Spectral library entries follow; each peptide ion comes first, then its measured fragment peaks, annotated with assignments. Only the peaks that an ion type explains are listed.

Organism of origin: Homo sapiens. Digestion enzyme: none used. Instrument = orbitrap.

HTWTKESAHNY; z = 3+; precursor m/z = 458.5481
110.072; 100 = imm. H,
131.082; 11 = internal SA-CO,
136.076; 44 = imm. Y,
159.077; 5 = internal SA,
182.082; 10 = y1+,
239.114; 25 = b2+,
252.110; 5 = internal HN,
279.098; 8 = y2-NH3+,
296.131; 8 = y5++,
379.180; 7 = y9+++,
433.185; 7 = y3+,
508.233; 12 = b4-H2O+,
526.244; 6 = b4+,
539.757; 5 = b9++,
591.252; 7 = y5+,
702.284; 5 = y6-H2O+,
720.297; 9 = y6+,
923.438; 4 = b8-H2O+,
941.451; 9 = b8+,
1060.500; 16 = b9-H2O+,
1192.544; 15 = b10+,
1373.624; 25 = p+
Certainty: very strong

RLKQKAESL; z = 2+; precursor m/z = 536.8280
84.081; 11 = imm. K-NH3,
86.097; 6 = imm. L/I,
132.102; 9 = y1+,
173.093; 3 = internal AE-CO,
201.088; 5 = internal AE,
201.123; 2 = y2-H2O+,
219.134; 17 = y2+,
270.192; 3 = b2+,
327.725; 3 = b5++,
330.166; 4 = y3-H2O+,
398.289; 5 = b3+,
526.347; 8 = b4+,
528.321; 3 = p-NH3++,
547.308; 5 = y5+,
637.411; 3 = b5-NH3+,
654.442; 20 = b5+,
697.486; 5 = a6+,
707.469; 12 = b6-H2O+,
708.454; 2 = b6-NH3+,
725.481; 19 = b6+,
826.525; 5 = a7+,
836.512; 6 = b7-H2O+,
854.522; 37 = b7+,
923.547; 5 = b8-H2O+,
941.556; 20 = b8+,
1072.649; 100 = p+
Certainty: very strong

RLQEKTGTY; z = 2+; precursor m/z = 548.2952
84.045; 4 = imm. E-H2O,
84.082; 40 = imm. K-NH3,
86.097; 8 = imm. L/I,
131.082; 9 = internal TG-CO,
136.076; 27 = imm. Y,
159.077; 19 = internal TG,
182.082; 40 = y1+,
260.125; 5 = internal TGT,
265.119; 7 = y2-H2O+,
270.193; 4 = b2+,
283.129; 22 = y2+,
322.138; 4 = y3-H2O+,
370.212; 8 = b6-NH3++,
398.251; 11 = b3+,
423.190; 5 = y4-H2O+,
499.299; 5 = a4+,
527.296; 28 = b4+,
539.787; 6 = p-NH3++,
655.393; 48 = b5+,
738.427; 8 = b6-H2O+,
756.434; 20 = b6+,
813.455; 21 = b7+,
896.491; 14 = b8-H2O+,
1095.582; 100 = p+
Certainty: very strong

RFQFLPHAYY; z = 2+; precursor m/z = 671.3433
110.072; 20 = imm. H,
120.081; 11 = imm. F,
136.076; 64 = imm. Y,
182.081; 16 = y1+,
207.124; 16 = internal PH-CO,
209.105; 2 = internal HA,
235.121; 18 = internal PH,
306.157; 3 = internal PHA,
345.146; 7 = y2+,
395.226; 3 = b6++,
432.238; 2 = b3+,
551.309; 2 = a4+,
579.305; 22 = b4+,
650.294; 4 = y5+,
664.392; 18 = a5+,
675.363; 3 = b5-NH3+,
692.389; 100 = b5+,
789.444; 16 = b6+,
898.513; 37 = a7+,
926.503; 86 = b7+,
997.544; 31 = b8+,
1341.682; 15 = p+
Certainty: very strong

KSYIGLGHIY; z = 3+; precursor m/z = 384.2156
84.082; 38 = imm. K-NH3,
86.097; 100 = imm. L/I,
110.072; 9 = imm. H,
136.076; 56 = imm. Y,
167.093; 6 = internal GH-CO,
182.082; 44 = y1+,
195.088; 31 = internal GH,
251.151; 3 = internal HI,
308.172; 24 = internal LGH,
361.189; 3 = b3-H2O+,
365.195; 9 = internal GLGH,
379.199; 17 = b3+,
432.225; 3 = y3+,
489.246; 14 = y4+,
531.296; 4 = b5-H2O+,
549.303; 6 = b5+,
659.353; 7 = y6+
Certainty: very strong

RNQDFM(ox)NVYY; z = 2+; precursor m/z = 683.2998
120.081; 9 = imm. F,
136.076; 100 = imm. Y,
182.081; 14 = y1+,
262.086; 6 = internal M(ox)N,
271.152; 2 = b2+,
345.145; 30 = y2+,
399.210; 3 = b3+,
514.238; 23 = b4+,
633.308; 2 = a5+,
644.281; 2 = b5-NH3+,
661.306; 35 = b5+,
744.347; 4 = b6-CH4SO+,
791.319; 3 = b6-NH3+,
808.341; 38 = b6+,
858.386; 19 = b7-CH4SO+,
894.389; 5 = a7+,
905.368; 2 = b7-NH3+,
922.387; 56 = b7+,
957.453; 16 = b8-CH4SO+,
993.459; 36 = a8+,
1021.451; 46 = b8+
Certainty: very strong